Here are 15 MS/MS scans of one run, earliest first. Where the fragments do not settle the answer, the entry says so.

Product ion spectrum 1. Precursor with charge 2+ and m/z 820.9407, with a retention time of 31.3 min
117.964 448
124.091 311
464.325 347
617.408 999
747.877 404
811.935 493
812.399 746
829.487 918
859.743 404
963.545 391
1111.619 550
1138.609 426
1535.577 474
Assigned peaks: 617.408 -> y5; 829.487 -> y7; 1111.619 -> y10; 811.935 -> prec-H2O²⁺
Rank 1: LGASNSPGQPN[+0.9840]SVKRK
Reliability: 90%
Residues whose order the peaks leave open: L1-S6, P7-Q9, P10-N11, S12-K16

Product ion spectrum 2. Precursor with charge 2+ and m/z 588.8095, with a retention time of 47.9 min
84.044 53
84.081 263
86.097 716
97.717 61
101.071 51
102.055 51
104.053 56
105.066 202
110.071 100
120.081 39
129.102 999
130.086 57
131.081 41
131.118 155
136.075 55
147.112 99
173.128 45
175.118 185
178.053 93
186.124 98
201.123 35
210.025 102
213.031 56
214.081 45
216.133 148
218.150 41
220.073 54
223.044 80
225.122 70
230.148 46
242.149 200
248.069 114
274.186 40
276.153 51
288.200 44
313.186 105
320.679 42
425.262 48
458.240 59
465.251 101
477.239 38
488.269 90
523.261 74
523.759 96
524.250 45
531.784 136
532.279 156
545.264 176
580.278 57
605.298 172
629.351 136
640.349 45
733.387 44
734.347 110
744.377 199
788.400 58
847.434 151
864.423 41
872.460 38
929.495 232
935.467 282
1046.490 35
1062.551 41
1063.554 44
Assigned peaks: 86.097 -> imm(L/I); 935.467 -> y8; 84.081 -> imm(K-NH3); 242.149 -> b2; 605.298 -> y5; 313.186 -> b3; 523.759 -> y9-NH3²⁺; 523.261 -> y9-H2O²⁺; 225.122 -> b2-NH3; 458.240 -> int(KPMT); 104.053 -> imm(M); 84.044 -> imm(E-H2O); 102.055 -> imm(E); 276.153 -> y2; 101.071 -> imm(Q); 733.387 -> y6; 864.423 -> y7; 1046.490 -> y9-NH3
Rank 1: IQAMKPMTKE
Reliability: 99%
Residues whose order the peaks leave open: I1-Q2, P6-T8, K9-E10

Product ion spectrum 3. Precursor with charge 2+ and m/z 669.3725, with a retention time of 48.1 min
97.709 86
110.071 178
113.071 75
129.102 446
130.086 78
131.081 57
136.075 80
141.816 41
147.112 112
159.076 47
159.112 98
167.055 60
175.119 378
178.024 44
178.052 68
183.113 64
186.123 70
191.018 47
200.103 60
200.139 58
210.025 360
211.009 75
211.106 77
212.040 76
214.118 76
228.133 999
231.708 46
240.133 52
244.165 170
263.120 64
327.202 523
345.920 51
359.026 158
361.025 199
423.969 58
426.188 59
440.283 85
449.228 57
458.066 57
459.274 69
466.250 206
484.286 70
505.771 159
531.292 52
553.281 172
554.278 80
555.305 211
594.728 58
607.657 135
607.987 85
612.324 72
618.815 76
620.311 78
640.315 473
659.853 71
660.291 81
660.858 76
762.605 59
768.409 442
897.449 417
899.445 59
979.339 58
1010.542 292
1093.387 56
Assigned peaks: 228.133 -> b2; 327.202 -> b3; 640.315 -> y6; 768.409 -> y7; 897.449 -> y8; 175.119 -> y1; 1010.542 -> y9; 555.305 -> y10²⁺; 466.250 -> y4; 110.071 -> imm(H); 553.281 -> y5; 505.771 -> y9²⁺; 440.283 -> b4; 211.106 -> b2-NH3; 214.118 -> int(NV); 612.324 -> y11²⁺; 186.123 -> int(NV-CO); 200.139 -> a2; 449.228 -> y8²⁺
Rank 1: LNVLEKSSPGHR picked at isotope +1
Reliability: 99%
Residues whose order the peaks leave open: P9-H11

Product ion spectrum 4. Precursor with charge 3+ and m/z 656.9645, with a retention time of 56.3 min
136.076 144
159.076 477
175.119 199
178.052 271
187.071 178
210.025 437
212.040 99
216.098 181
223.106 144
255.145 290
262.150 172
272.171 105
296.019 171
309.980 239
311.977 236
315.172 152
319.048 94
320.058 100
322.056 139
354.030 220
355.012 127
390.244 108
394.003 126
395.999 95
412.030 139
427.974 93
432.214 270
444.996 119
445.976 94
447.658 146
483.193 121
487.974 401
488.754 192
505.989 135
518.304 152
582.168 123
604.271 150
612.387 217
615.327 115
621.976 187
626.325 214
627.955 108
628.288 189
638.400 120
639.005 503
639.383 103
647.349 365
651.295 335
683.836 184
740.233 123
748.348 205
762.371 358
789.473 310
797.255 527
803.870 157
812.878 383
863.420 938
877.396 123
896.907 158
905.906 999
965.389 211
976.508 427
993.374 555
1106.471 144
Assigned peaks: 905.906 -> y16²⁺; 863.420 -> y7; 993.374 -> b10; 797.255 -> b8; 159.076 -> b2; 976.508 -> y8; 812.878 -> y14²⁺; 647.349 -> y5; 762.371 -> y6; 651.295 -> prec-NH3³⁺; 432.214 -> y7²⁺; 748.348 -> y13²⁺; 175.119 -> y1; 488.754 -> y8²⁺; 628.288 -> y17³⁺ 13C; 683.836 -> y12²⁺; 216.098 -> b3; 187.071 -> int(GE); 262.150 -> y2; 896.907 -> y16-H2O²⁺; 803.870 -> y14-H2O²⁺; 315.172 -> y5-H2O²⁺; 518.304 -> y4; 604.271 -> y16³⁺; 1106.471 -> b11; 877.396 -> y15²⁺; 740.233 -> b7; 615.327 -> y11²⁺; 390.244 -> y3; 627.955 -> y17³⁺
Rank 1: SAGEEEDGPVLTDEQKSR with a sodium ion in place of a proton (+21.982 Da); the site is not settled
Reliability: 90%

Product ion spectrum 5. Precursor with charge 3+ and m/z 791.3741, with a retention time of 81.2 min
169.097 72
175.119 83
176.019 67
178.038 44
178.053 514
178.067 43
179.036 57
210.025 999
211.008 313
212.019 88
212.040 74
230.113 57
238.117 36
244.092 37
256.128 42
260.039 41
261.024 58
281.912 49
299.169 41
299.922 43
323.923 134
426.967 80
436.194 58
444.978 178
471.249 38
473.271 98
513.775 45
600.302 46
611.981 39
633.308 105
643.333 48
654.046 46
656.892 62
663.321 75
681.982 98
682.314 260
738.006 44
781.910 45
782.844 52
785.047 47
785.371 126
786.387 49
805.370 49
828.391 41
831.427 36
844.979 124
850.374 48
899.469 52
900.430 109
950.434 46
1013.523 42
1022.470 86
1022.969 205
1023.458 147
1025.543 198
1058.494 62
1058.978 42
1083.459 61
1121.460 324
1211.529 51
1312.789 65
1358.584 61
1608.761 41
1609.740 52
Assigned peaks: 785.371 -> prec-NH3³⁺; 900.430 -> b8; 473.271 -> y5; 1358.584 -> y12; 1083.459 -> y10; 1211.529 -> y11; 643.333 -> b6; 785.047 -> prec-H2O³⁺; 950.434 -> y9-H2O; 1013.523 -> b9; 471.249 -> b4
Rank 1: KDQVTAQEIFQDNHEDGPTAK picked at isotope +1
Reliability: 55%

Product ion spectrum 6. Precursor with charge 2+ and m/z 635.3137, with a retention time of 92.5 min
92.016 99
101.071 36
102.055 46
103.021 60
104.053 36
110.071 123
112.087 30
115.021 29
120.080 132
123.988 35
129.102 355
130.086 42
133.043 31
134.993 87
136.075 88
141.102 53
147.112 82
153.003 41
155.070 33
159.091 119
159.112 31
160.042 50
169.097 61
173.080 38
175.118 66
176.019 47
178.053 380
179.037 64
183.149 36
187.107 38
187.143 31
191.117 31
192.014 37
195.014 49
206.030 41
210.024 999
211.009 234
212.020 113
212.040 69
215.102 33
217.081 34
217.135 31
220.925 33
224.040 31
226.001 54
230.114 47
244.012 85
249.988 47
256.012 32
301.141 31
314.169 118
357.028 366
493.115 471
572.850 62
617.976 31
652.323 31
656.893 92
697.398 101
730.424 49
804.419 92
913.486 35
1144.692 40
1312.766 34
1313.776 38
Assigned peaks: no ion series assigned
Rank 1: none found

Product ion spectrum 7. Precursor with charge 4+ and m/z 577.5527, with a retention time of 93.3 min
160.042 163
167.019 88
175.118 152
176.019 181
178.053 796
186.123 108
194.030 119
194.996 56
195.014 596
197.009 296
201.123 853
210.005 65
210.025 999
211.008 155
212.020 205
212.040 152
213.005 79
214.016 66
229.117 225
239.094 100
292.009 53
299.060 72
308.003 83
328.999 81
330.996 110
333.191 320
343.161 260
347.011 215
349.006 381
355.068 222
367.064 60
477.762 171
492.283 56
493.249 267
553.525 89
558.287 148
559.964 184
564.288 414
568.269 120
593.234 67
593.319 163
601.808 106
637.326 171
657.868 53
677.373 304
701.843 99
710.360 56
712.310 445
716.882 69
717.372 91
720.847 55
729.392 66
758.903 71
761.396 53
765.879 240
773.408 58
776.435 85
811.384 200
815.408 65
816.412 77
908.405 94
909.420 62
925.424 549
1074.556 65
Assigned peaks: 564.288 -> y5; 677.373 -> y6; 493.249 -> y4; 343.161 -> b9-H2O²⁺; 765.879 -> b18²⁺; 637.326 -> b16²⁺; 175.118 -> y1; 558.287 -> b14²⁺; 601.808 -> b15²⁺; 701.843 -> b17²⁺; 776.435 -> y7; 815.408 -> b19²⁺
Rank 1: AGKSSGSGAGKGAVSAEQVIAGFNR picked at isotope +1
Reliability: 90%
Residues whose order the peaks leave open: A1-V14, G22-N24

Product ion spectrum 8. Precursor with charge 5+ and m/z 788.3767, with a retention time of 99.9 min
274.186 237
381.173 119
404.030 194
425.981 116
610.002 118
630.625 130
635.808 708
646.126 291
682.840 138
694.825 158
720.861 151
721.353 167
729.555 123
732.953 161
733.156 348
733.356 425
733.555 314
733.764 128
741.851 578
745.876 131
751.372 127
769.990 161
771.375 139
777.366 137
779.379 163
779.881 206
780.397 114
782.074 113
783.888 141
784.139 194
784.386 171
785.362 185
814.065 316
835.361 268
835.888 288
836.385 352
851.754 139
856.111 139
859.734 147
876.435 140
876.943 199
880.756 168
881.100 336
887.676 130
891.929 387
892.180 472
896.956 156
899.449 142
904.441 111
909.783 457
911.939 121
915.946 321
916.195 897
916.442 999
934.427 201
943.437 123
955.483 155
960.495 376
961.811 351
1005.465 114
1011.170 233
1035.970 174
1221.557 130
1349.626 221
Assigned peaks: 635.808 -> y11²⁺; 741.851 -> y13²⁺; 909.783 -> y25³⁺; 733.356 -> y34⁵⁺ 13C2; 836.385 -> y15²⁺ 13C; 961.811 -> y27³⁺; 733.156 -> y34⁵⁺ 13C; 814.065 -> y22³⁺; 733.555 -> y34⁵⁺ 13C3; 835.888 -> y15²⁺; 274.186 -> y2; 934.427 -> y17-H2O²⁺; 785.362 -> y14²⁺; 1035.970 -> y19²⁺; 784.386 -> prec-H2O⁵⁺; 880.756 -> y24³⁺; 732.953 -> y34⁵⁺; 851.754 -> y23³⁺; 771.375 -> y21³⁺; 1221.557 -> b35³⁺; 943.437 -> y17²⁺; 381.173 -> int(PPGE)
Rank 1: SSTPPGESYFGVSSLQLKGQSQTSPDHRSDTSSPEVR picked at isotope +2
Reliability: 50%
Could also be: SSTPPGESYFGVSSLQ[+0.9840]LKGQSQTSPDHRSDTSSPEVR picked at isotope +1, probability 35%

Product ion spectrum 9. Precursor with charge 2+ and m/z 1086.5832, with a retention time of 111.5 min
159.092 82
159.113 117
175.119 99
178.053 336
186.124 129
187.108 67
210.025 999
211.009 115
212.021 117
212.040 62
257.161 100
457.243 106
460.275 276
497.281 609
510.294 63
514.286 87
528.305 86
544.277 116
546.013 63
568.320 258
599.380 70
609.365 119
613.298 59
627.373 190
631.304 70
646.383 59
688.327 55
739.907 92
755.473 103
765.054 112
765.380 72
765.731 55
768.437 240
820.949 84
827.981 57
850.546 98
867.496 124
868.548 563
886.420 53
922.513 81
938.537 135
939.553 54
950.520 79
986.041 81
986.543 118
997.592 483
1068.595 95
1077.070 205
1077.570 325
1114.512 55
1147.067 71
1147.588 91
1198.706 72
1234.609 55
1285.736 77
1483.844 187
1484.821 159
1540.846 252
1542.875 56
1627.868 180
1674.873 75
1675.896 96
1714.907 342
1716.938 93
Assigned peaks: 497.281 -> y5; 1714.907 -> y18; 1077.570 -> prec-NH3²⁺; 568.320 -> y6; 1540.846 -> y16; 768.437 -> y8; 1077.070 -> prec-H2O²⁺; 1483.844 -> y15; 1627.868 -> y17; 938.537 -> y10; 186.124 -> int(GK); 867.496 -> y9; 986.543 -> y21²⁺ 13C; 544.277 -> b6; 457.243 -> b5; 257.161 -> int(AGK); 175.119 -> y1; 1068.595 -> y11-NH3; 986.041 -> y21²⁺; 950.520 -> y20²⁺; 1285.736 -> y13; 1674.873 -> b18; 1198.706 -> y12; 631.304 -> b7; 613.298 -> b7-H2O; 688.327 -> b8; 886.420 -> b10
Rank 1: EAAGKSSGPTSLFAVTVAPPGAR picked at isotope +1
Reliability: 99%
Residues whose order the peaks leave open: E1-A2, G4-K5, P9-T10, L12-F13, T16-V17, P19-A22

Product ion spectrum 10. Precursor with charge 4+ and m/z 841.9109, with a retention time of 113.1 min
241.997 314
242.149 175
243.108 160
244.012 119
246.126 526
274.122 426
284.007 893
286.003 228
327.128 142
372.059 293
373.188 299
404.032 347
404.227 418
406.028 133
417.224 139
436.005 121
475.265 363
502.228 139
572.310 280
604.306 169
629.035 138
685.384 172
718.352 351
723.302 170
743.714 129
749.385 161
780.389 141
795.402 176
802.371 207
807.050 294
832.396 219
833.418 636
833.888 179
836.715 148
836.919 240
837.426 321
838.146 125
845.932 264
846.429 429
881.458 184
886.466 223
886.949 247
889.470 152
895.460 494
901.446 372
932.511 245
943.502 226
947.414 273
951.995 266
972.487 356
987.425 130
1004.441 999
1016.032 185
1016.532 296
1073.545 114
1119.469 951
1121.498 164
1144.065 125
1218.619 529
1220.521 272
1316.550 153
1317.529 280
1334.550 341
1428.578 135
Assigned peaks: 1004.441 -> y9; 1119.469 -> y10; 1218.619 -> b11; 246.126 -> a2; 895.460 -> b16²⁺; 846.429 -> b15²⁺ 13C; 274.122 -> b2; 404.227 -> y3; 901.446 -> b8; 475.265 -> y4; 972.487 -> b9; 718.352 -> y6; 1334.550 -> y12; 837.426 -> b15-NH3²⁺; 373.188 -> b3; 1016.532 -> b18²⁺ 13C; 1317.529 -> y12-NH3; 947.414 -> y8; 1220.521 -> y11; 951.995 -> b17²⁺; 845.932 -> b15²⁺; 886.949 -> b16-NH3²⁺; 836.919 -> b15-H2O²⁺; 943.502 -> b17-NH3²⁺; 886.466 -> b16-H2O²⁺; 832.396 -> y7; 802.371 -> b7; 1016.032 -> b18²⁺; 795.402 -> b14²⁺; 242.149 -> int(IQ); 723.302 -> y13-NH3²⁺; 604.306 -> y5; 749.385 -> b20³⁺; 243.108 -> int(QN); 1316.550 -> y12-H2O; 502.228 -> b4; 987.425 -> y9-NH3
Rank 1: C[+57.0215]LVEKGDVAFVKDQTVIQNTDGN[+0.9840]NNEAWAK
Reliability: 70%
Could also be: C[+57.0215]LVEKGDVAFVKDQTVIQNTDGNN[+0.9840]NEAWAK, probability 25%

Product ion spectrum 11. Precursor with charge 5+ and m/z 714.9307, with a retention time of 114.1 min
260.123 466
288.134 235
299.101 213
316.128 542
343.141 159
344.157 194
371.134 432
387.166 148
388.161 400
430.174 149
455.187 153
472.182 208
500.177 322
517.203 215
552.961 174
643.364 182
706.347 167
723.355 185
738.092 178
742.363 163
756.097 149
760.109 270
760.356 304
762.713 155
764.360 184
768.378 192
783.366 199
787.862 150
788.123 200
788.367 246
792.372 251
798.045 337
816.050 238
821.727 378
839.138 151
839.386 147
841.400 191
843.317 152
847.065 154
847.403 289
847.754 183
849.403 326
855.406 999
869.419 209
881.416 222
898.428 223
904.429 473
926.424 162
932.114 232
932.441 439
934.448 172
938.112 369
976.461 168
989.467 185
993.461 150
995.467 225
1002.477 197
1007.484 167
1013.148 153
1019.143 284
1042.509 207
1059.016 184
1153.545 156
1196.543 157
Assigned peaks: 855.406 -> y23³⁺; 904.429 -> y24³⁺; 260.123 -> y3; 371.134 -> b3-NH3; 388.161 -> b3; 821.727 -> y22³⁺; 938.112 -> y25³⁺; 500.177 -> b4-NH3; 517.203 -> b4; 869.419 -> y16²⁺; 1042.509 -> y10; 1002.477 -> y18²⁺; 344.157 -> int(AGNT); 768.378 -> y21³⁺; 1059.016 -> y19²⁺; 706.347 -> y19³⁺; 430.174 -> int(NWE); 387.166 -> int(WEA)
Rank 1: SNWEAGNTFTC[+57.0215]SVLHEGLHNHHTEKSLSHSPG
Reliability: 90%
Residues whose order the peaks leave open: S1-W3, A5-N7, S12-V13, H15-E16, G17-H22, T23-H29, S30-G32

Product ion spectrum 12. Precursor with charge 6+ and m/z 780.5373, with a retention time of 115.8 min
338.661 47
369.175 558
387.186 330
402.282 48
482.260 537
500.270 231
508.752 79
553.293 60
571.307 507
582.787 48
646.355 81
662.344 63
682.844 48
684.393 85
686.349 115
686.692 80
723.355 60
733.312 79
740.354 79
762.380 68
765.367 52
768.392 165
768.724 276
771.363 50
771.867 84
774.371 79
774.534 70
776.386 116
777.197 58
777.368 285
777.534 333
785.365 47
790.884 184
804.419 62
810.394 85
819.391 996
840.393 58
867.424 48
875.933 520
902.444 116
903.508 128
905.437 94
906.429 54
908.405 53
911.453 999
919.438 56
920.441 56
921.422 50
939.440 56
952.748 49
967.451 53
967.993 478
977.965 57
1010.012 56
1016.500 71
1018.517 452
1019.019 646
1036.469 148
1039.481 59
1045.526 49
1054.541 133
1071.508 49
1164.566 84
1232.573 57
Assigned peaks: no ion series assigned
Rank 1: no confident match

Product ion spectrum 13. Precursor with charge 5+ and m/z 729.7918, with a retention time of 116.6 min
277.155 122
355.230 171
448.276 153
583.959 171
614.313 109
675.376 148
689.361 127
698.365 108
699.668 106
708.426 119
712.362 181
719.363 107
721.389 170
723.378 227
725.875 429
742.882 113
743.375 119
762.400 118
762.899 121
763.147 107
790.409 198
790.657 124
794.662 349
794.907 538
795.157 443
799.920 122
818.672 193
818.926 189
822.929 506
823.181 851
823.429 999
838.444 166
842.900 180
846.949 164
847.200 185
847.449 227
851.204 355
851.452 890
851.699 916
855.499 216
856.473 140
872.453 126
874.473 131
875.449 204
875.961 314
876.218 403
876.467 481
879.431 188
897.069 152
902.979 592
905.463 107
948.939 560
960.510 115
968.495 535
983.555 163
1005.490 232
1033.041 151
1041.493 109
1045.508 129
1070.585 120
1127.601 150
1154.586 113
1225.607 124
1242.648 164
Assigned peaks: 902.979 -> y17²⁺; 968.495 -> y18²⁺; 725.875 -> y13²⁺; 875.449 -> y8; 355.230 -> b4; 874.473 -> y16²⁺; 689.361 -> b12-H2O²⁺; 743.375 -> y7-NH3; 698.365 -> b12²⁺
Rank 1: AAVLLEQERQQEIAKMGTPVPRPPQDMGQIGVR picked at isotope +2
Reliability: 60%

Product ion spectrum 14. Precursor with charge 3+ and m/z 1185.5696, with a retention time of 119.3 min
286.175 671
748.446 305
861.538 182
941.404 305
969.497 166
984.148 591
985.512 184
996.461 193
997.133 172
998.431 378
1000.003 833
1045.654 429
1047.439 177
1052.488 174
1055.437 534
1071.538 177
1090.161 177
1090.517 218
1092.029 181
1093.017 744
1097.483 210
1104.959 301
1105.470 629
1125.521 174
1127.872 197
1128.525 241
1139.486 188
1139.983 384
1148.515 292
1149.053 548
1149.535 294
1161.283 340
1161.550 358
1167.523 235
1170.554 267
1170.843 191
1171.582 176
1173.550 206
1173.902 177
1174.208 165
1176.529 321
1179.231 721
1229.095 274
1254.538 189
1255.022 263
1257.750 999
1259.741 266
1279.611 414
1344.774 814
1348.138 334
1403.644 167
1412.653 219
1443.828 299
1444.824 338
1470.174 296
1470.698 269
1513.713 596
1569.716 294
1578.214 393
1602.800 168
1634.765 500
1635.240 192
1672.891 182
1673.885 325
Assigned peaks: 1257.750 -> y11; 1344.774 -> y12; 1179.231 -> prec-H2O³⁺; 286.175 -> b3; 1105.470 -> b19²⁺; 1513.713 -> y26²⁺; 1149.053 -> y20²⁺; 1634.765 -> y28²⁺; 1045.654 -> y9; 1279.611 -> y22²⁺; 1578.214 -> y27²⁺; 1139.983 -> b20-H2O²⁺; 998.431 -> b17²⁺; 1444.824 -> y13 13C; 1348.138 -> y23²⁺; 1673.885 -> y15; 748.446 -> y6; 1443.828 -> y13; 1470.174 -> y25²⁺; 1569.716 -> y27-NH3²⁺; 1229.095 -> y21²⁺; 1255.022 -> b22²⁺; 1412.653 -> y24²⁺; 1127.872 -> y29³⁺; 996.461 -> b9; 861.538 -> y7; 1092.029 -> y19-NH3²⁺; 1403.644 -> b25²⁺
Rank 1: TALLESDEHTC[+57.0215]PTC[+57.0215]HQN[+0.9840]DVSPDALIANKFLR picked at isotope +1
Reliability: 70%
Could also be: TALLESDEHTC[+57.0215]PTC[+57.0215]HQ[+0.9840]NDVSPDALIANKFLR picked at isotope +1, probability 20%

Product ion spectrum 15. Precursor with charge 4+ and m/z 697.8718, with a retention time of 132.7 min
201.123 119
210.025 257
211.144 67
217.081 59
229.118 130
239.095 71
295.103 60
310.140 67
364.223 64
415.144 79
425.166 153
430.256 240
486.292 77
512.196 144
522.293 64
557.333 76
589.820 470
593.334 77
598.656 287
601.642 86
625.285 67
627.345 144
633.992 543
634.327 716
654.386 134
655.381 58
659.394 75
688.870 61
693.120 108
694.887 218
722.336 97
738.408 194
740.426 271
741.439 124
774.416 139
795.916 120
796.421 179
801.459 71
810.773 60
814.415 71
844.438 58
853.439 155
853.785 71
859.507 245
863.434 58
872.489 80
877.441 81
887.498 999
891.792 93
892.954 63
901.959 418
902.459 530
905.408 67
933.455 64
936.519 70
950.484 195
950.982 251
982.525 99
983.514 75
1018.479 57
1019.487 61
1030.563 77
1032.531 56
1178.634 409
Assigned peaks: 887.498 -> b7; 634.327 -> y17³⁺ 13C; 633.992 -> y17³⁺; 902.459 -> y16²⁺ 13C; 589.820 -> y10²⁺; 901.959 -> y16²⁺; 1178.634 -> y10; 740.426 -> b6; 950.982 -> y17²⁺ 13C; 859.507 -> a7; 694.887 -> y12²⁺; 950.484 -> y17²⁺; 738.408 -> y13²⁺; 796.421 -> y14²⁺ 13C; 853.439 -> b15²⁺; 425.166 -> int(PPDD); 512.196 -> int(PPDDS); 627.345 -> b5; 229.118 -> b2; 795.916 -> y14²⁺; 201.123 -> a2; 891.792 -> y23³⁺; 601.642 -> y16³⁺; 415.144 -> int(PDDS); 310.140 -> int(PPD); 211.144 -> int(PL); 625.285 -> int(PDDSPL); 892.954 -> y16-H2O²⁺; 844.438 -> b15-H2O²⁺
Rank 1: IDELRLFPPDDSPLPVSSRVC[+57.0215]FVK picked at isotope +2
Reliability: 99%
Residues whose order the peaks leave open: E3-R5, P9-D10, P13-L14, V16-K24

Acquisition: Organisms in this study: Homo sapiens and Mus musculus. Proteolytic enzyme: trypsin. Acquisition was done on Q Exactive.